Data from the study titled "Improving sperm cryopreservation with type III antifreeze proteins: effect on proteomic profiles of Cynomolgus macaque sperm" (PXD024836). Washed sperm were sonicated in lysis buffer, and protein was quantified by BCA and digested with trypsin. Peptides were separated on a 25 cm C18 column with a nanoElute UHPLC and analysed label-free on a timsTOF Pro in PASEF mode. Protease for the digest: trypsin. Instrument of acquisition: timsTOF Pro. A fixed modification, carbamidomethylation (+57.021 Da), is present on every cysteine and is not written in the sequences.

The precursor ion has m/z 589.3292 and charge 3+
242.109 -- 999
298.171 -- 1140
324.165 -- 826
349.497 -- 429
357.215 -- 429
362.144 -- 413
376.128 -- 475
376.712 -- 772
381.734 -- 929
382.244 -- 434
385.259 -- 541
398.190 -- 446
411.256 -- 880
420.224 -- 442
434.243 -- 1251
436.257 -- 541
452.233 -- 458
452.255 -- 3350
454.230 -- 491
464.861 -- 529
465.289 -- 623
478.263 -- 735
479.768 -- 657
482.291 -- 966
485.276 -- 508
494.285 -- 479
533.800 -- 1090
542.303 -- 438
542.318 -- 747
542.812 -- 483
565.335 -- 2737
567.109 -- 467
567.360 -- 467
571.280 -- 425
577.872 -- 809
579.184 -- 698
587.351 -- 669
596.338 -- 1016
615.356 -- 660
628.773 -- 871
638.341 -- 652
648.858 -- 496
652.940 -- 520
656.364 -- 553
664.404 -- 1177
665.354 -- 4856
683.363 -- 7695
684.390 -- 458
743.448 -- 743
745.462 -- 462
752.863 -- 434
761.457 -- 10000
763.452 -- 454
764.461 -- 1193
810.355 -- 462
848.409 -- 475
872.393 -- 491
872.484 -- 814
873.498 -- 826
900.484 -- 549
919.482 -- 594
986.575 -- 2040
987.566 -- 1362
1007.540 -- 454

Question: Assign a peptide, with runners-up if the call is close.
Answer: SPLLAGGSPPQPVLPAHK
Reliability: 98%

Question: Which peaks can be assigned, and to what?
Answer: 452.255 = y4, 565.335 = y5, 664.404 = y6, 761.457 = y7, 986.575 = y9, 542.318 = y10++, 298.171 = b3, 411.256 = b4, 482.291 = b5, 596.338 = b7, 683.363 = b8, 434.243 = y4-H2O, 872.484 = y8-NH3, 485.276 = y9-NH3++, 533.800 = y10-NH3++, 665.354 = b8-H2O, 242.109 = int GSP, 615.356 = int PVLPAH